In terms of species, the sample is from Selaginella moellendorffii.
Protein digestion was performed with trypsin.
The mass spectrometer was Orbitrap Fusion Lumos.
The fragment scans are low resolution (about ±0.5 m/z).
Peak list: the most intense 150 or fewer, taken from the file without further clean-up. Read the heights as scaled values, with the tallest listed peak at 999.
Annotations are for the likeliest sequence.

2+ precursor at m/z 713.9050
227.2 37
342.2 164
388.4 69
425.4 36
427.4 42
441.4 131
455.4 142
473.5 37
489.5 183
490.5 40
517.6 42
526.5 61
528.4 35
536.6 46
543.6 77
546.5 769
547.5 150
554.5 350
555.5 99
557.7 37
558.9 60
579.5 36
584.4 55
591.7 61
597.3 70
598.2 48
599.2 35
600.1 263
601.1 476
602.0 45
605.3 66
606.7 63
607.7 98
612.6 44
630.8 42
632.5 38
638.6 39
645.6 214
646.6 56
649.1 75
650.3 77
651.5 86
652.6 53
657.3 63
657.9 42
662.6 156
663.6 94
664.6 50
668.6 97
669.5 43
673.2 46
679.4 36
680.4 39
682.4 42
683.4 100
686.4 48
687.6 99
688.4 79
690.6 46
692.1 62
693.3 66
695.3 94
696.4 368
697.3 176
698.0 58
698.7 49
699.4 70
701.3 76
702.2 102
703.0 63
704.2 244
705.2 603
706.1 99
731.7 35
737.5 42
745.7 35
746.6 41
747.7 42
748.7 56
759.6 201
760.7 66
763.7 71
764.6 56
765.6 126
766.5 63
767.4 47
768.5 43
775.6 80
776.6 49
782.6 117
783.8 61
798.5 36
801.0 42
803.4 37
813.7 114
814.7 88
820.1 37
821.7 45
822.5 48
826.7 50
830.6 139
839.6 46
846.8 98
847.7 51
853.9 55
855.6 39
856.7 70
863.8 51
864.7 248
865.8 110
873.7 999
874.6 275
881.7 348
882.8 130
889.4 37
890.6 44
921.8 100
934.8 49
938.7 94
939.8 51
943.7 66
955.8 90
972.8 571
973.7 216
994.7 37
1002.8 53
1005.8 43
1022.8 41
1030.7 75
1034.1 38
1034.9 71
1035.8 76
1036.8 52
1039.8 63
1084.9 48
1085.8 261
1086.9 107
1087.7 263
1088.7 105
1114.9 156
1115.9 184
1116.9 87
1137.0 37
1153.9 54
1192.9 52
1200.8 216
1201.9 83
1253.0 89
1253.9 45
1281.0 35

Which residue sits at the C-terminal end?
Arginine (R)

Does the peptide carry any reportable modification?
No modification to report.

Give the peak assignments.
388.4 y(3), 489.5 y(4), 546.5 y(5), 645.6 y(6), 759.6 y(7), 873.7 y(8), 972.8 y(9), 1085.8 y(10), 600.1 y(11) 2+, 342.2 b(3), 455.4 b(4), 554.5 b(5), 668.6 b(6), 782.6 b(7), 881.7 b(8), 938.7 b(9), 1039.8 b(10), 1153.9 b(11), 1253.0 b(12), 528.4 y(5)-H2O, 855.6 y(8)-H2O, 856.7 y(8)-NH3, 536.6 b(5)-H2O, 651.5 b(6)-NH3, 765.6 b(7)-NH3, 864.7 b(8)-NH3, 921.8 b(9)-NH3, 1022.8 b(10)-NH3, 427.4 a(4), 526.5 a(5), 705.2 precursor-H2O 2+, 490.5 y(4) isotope, 547.5 y(5) isotope, 555.5 b(5) isotope, 646.6 y(6) isotope, 669.5 b(6) isotope, 760.7 y(7) isotope, 766.5 b(7)-NH3 isotope, 865.8 b(8)-NH3 isotope, 874.6 y(8) isotope, 882.8 b(8) isotope, 939.8 b(9) isotope, 973.7 y(9) isotope, 1086.9 y(10) isotope, 1253.9 b(12) isotope

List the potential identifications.
LDILVNNVGTNVR (prob. 0.99)

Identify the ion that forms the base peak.
The ion y(8) gives the peak at m/z 873.7; it corresponds to the last 8 residues (NNVGTNVR), charge 1+.